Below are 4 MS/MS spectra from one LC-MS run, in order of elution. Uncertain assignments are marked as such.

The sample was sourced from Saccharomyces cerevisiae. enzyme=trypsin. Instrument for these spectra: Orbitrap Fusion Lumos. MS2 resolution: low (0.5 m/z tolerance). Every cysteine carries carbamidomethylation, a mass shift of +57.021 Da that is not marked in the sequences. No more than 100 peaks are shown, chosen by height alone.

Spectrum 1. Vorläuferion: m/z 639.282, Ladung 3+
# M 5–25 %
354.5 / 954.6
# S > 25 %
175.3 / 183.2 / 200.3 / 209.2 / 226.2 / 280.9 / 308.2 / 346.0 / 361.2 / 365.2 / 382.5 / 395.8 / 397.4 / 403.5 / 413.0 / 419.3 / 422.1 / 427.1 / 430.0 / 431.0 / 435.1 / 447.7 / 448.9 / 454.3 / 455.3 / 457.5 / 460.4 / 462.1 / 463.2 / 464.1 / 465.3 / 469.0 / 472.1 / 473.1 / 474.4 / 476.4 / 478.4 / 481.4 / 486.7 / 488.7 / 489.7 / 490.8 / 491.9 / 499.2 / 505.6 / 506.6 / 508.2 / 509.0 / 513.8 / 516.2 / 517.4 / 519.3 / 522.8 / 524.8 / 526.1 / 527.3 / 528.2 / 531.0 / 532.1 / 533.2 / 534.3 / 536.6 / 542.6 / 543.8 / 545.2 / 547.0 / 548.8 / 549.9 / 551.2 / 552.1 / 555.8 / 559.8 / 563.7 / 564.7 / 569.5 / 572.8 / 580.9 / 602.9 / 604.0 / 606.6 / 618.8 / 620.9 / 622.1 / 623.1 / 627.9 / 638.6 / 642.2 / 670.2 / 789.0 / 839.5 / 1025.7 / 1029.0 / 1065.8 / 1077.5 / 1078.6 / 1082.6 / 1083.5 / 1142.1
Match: NKS[Phospho]SSHIGSVSNSSSSDR (tentative, 45%) / NKSS[Phospho]SHIGSVSNSSSSDR (doubtful, 35%) / NKSSS[Phospho]HIGSVSNSSSSDR (doubtful, 20%)
Fragment assignments under the best match:
175.3  y1
464.1  y4
551.2  y5
839.5  y8
1082.6  y11
1077.5  b10
606.6  precursor-H3PO4 3+

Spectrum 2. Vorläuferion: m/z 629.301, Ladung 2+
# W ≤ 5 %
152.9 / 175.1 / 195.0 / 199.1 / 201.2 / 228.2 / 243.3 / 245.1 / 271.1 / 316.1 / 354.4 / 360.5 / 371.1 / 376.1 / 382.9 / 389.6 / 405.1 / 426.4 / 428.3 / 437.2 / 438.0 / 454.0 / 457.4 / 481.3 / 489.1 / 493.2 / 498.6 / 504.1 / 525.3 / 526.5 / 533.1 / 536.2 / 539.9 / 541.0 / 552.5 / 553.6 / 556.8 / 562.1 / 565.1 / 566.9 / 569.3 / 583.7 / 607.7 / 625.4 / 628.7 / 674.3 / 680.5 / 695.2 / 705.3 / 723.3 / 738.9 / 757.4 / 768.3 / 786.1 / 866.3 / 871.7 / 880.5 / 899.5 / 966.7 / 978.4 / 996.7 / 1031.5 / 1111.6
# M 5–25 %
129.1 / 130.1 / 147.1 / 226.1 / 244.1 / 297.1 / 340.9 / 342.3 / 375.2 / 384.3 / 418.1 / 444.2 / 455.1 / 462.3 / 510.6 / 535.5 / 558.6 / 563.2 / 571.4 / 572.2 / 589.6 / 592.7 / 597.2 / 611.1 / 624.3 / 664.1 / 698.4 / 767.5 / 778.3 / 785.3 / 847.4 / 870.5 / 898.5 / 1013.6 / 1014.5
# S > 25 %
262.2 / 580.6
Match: RAS[Phospho]SAAATSIDK (leaning, 75%) / RASS[Phospho]AAATSIDK (doubtful, 20%)
Fragment assignments under the best match:
147.1  y1
262.2  y2
375.2  y3
462.3  y4
563.2  y5
705.3  y7
228.2  b2
624.3  b6
695.2  b7
1111.6  b11
244.1  y2-H2O
444.2  y4-H2O
297.1  b3-H3PO4
384.3  b4-H3PO4
455.1  b5-H3PO4
597.2  b7-H3PO4
698.4  b8-H3PO4
778.3  b8-H2O
785.3  b9-H3PO4
898.5  b10-H3PO4
978.4  b10-H2O
1013.6  b11-H3PO4
525.3  a5
129.1  a1 or y1-H2O
580.6  precursor-H3PO4 2+
376.1  y3 iso1
786.1  b9-H3PO4 iso1
899.5  b10-H3PO4 iso1
1014.5  b11-H3PO4 iso1

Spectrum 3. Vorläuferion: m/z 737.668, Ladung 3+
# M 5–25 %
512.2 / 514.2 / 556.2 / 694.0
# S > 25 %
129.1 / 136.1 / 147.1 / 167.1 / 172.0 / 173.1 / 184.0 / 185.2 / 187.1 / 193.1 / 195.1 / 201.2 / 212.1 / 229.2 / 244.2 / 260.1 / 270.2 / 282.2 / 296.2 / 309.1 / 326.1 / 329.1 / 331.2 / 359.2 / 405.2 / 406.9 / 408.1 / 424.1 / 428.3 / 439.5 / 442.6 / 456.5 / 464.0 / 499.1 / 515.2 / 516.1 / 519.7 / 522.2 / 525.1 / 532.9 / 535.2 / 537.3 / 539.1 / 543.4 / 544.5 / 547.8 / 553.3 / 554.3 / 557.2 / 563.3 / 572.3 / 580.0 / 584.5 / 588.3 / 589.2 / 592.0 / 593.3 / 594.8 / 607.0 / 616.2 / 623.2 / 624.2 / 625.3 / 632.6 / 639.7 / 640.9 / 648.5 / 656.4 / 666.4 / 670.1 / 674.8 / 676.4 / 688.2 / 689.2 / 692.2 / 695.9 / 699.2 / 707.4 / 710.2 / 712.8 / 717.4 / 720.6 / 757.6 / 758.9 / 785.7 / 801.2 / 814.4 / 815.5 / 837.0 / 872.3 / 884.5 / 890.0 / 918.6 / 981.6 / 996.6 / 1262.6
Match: NNNNNSSNGNSIS[Phospho]PEGSIALK (fairly confident, 95%)
Calculated mass: 2209.9601 Da; Share of listed intensity explained: 21%
Fragment assignments:
147.1  y1
260.1  y2
331.2  y3
588.3  y6
717.4  y7
359.2  y7 2+
814.4  y8
981.6  y9
547.8  y10 2+
648.5  y12 2+
229.2  b2
699.2  b13 2+
884.5  b17 2+
129.1  y1-H2O
326.1  b3-NH3
201.2  a2
815.5  y8 iso1

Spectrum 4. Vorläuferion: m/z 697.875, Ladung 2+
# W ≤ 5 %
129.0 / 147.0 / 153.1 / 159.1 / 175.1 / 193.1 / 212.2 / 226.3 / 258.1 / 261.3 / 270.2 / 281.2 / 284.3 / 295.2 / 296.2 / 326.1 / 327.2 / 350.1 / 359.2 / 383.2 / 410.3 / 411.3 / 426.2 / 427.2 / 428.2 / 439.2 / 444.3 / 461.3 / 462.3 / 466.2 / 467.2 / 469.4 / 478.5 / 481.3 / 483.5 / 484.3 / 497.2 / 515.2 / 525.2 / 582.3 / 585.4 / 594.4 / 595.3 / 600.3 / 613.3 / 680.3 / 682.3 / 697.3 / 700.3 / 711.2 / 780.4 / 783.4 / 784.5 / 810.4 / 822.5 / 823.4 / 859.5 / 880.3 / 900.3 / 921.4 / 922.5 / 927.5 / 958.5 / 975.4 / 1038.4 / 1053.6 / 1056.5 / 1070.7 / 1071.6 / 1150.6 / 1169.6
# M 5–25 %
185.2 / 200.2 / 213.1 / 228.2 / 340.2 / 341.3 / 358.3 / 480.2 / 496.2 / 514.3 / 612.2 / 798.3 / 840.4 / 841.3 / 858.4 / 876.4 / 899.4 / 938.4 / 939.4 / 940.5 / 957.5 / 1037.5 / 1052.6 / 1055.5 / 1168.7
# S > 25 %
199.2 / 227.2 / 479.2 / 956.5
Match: ILIVGTSVSS[Phospho]PNK (confident, 98%)
Calculated mass: 1393.7218 Da; Share of listed intensity explained: 60%
Fragment assignments:
358.3  y3
525.2  y4
612.2  y5
711.2  y6
798.3  y7
899.4  y8
956.5  y9
1055.5  y10
1168.7  y11
227.2  b2
340.2  b3
496.2  b5
783.4  b8
427.2  y4-H3PO4
514.3  y5-H3PO4
595.3  y5-NH3
700.3  y7-H3PO4
858.4  y9-H3PO4
938.4  y9-H2O
1070.7  y11-H3PO4
1150.6  b12-H3PO4
199.2  a2
479.2  y9 2+ or y10-H3PO4 2+
939.4  y9-NH3 or b10-H3PO4
359.2  y3 iso1
497.2  b5 iso1
515.2  y5-H3PO4 iso1
859.5  y9-H3PO4 iso1
900.3  y8 iso1
1056.5  y10 iso1
1071.6  y11-H3PO4 iso1
1169.6  y11 iso1